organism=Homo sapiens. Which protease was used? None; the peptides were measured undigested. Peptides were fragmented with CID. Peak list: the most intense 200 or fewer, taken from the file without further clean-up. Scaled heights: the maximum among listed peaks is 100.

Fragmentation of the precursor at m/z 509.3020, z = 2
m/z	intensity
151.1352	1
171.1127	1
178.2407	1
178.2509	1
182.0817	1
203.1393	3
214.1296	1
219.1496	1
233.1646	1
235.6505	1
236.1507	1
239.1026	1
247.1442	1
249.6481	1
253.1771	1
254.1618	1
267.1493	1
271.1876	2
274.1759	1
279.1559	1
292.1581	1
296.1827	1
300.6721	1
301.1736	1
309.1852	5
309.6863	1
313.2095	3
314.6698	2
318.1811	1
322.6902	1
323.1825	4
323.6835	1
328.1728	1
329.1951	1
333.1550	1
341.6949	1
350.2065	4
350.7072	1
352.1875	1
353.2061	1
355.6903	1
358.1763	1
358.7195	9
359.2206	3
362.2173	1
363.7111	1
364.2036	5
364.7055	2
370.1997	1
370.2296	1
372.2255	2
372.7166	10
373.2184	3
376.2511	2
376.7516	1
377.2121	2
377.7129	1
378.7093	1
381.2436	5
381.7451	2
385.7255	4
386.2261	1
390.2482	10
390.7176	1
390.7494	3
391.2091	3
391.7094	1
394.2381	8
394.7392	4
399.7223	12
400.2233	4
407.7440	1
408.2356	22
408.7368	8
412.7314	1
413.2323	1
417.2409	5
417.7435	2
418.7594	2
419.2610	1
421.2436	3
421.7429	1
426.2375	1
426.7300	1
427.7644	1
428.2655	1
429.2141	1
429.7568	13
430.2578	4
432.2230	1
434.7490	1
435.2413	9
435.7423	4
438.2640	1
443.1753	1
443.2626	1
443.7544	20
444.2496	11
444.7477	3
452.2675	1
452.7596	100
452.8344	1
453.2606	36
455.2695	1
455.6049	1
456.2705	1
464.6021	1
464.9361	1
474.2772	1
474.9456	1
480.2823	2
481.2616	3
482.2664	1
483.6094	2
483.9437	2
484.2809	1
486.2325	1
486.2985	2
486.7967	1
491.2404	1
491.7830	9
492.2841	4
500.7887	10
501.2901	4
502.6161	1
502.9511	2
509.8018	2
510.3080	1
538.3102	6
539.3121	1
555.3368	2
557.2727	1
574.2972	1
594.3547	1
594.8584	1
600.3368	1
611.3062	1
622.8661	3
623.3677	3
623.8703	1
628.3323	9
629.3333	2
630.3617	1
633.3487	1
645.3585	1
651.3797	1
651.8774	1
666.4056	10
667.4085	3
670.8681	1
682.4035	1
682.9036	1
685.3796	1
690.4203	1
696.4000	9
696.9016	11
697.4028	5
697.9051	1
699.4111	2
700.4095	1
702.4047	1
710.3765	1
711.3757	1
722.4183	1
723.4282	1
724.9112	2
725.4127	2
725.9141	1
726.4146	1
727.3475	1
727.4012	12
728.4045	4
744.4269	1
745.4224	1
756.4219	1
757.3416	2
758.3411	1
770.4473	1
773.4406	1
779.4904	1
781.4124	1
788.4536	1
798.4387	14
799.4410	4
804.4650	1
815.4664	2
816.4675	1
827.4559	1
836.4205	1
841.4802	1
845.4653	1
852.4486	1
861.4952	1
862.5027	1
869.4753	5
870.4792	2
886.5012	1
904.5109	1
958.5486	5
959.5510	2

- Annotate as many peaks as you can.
  203.14 (y2); 249.65 (b4++); 274.18 (y3); 296.18 (b2-NH3); 313.21 (b2); 314.67 (b5-NH3++); 318.18 (int(FVA)); 323.18 (b5++); 323.68 (b5++ isotope); 333.16 (int(GQF)); 353.21 (b3-NH3); 363.71 (b6-H2O++); 364.20 (b6-NH3++); 364.71 (b6-NH3++ isotope); 370.23 (b3); 372.72 (b6++); 373.22 (b6++ isotope); 399.72 (b7-NH3++); 400.22 (b7-NH3++ isotope); 408.24 (b7++); 408.74 (b7++ isotope); 432.22 (int(GQFV)); 434.75 (b8-H2O++); 435.24 (b8-NH3++); 435.74 (b8-NH3++ isotope); 443.75 (b8++); 480.28 (b4-H2O); 481.26 (b4-NH3); 482.27 (b4-NH3 isotope); 500.79 (precursor-NH3++); 501.29 (precursor-NH3++ isotope); 628.33 (b5-NH3); 629.33 (b5-NH3 isotope); 645.36 (b5); 727.40 (b6-NH3); 728.40 (b6-NH3 isotope); 744.43 (b6); 798.44 (b7-NH3); 799.44 (b7-NH3 isotope); 815.47 (b7); 816.47 (b7 isotope); 861.50 (y8); 862.50 (y8 isotope); 869.48 (b8-NH3); 870.48 (b8-NH3 isotope); 886.50 (b8)

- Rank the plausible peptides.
    RRGQFVAAL (99%)

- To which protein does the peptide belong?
  Neurobeachin-like protein 2 (NBEAL2, Q6ZNJ1), residues 2583 to 2591.

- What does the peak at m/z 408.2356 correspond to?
  Ion b7++ is the peak at m/z 408.2356: the first 7 residues (RRGQFVA), charge 2+.